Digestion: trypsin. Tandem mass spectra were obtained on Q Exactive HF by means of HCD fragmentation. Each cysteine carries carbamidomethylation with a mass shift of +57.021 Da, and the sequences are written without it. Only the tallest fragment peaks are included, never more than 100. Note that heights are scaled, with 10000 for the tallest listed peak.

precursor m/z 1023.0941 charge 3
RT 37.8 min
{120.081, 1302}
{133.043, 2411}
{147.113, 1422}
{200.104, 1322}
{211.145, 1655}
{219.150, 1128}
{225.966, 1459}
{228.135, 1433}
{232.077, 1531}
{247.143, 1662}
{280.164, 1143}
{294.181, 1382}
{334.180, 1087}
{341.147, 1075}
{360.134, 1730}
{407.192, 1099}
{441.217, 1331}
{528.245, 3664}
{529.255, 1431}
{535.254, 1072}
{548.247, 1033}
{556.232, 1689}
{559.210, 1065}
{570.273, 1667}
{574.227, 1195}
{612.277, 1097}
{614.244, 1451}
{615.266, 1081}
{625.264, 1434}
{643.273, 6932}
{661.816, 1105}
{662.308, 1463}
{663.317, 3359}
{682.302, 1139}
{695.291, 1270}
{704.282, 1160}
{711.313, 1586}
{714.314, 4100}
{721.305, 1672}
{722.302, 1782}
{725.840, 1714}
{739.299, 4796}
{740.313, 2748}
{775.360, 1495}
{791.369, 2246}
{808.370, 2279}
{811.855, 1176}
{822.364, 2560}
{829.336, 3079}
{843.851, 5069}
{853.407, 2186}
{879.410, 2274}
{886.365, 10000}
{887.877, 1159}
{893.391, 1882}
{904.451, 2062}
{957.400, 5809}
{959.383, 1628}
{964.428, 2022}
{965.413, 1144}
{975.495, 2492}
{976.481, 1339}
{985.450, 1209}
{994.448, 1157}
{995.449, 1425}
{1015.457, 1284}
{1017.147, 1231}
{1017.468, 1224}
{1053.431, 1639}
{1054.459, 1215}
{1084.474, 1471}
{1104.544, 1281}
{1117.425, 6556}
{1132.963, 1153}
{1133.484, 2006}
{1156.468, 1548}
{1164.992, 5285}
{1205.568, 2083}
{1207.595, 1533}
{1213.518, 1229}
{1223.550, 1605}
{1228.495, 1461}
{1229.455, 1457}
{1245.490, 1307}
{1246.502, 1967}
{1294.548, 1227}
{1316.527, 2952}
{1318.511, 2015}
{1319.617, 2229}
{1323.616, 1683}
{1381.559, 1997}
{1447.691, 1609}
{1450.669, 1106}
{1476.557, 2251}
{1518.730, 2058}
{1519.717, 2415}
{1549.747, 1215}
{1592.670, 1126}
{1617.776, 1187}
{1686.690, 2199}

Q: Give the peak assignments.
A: 147.113 -> y1, 294.181 -> y2, 441.217 -> y3, 528.245 -> y4, 643.273 -> y5, 714.314 -> y6, 829.336 -> y7, 886.365 -> y8, 957.400 -> y9, 1117.425 -> y10, 559.210 -> y10^2, 1245.490 -> y11, 1316.527 -> y12, 1476.557 -> y13, 1686.690 -> y15, 843.851 -> y15^2, 1164.992 -> y22^2, 247.143 -> b2, 334.180 -> b3, 739.299 -> b7, 893.391 -> b9, 964.428 -> b10, 1294.548 -> b13, 1381.559 -> b14, 625.264 -> y5-18, 822.364 -> y8-64, 1053.431 -> y10-64, 614.244 -> y11-18^2, 811.855 -> y15-64^2, 1156.468 -> y22-17^2, 721.305 -> b7-18, 219.150 -> a2, 711.313 -> a7, 200.104 -> int AQ, 211.145 -> int PL, 232.077 -> int CA, 341.147 -> int PGAD, 360.134 -> int CAQ, 570.273 -> int PLCAQ, 120.081 -> imm(F), 133.043 -> imm(C(cam)), 1246.502 -> y11 M+1

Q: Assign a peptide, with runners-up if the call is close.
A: VFSSSCAPGADTNSPLCAQCAGN(deam)ADSM(ox)FK
How sure: secure, 99%

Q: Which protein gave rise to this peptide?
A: Serotransferrin (F2P81_000588, A0A6A4TNT9), residues 416 to 444; number of other genes with the same peptide: 2.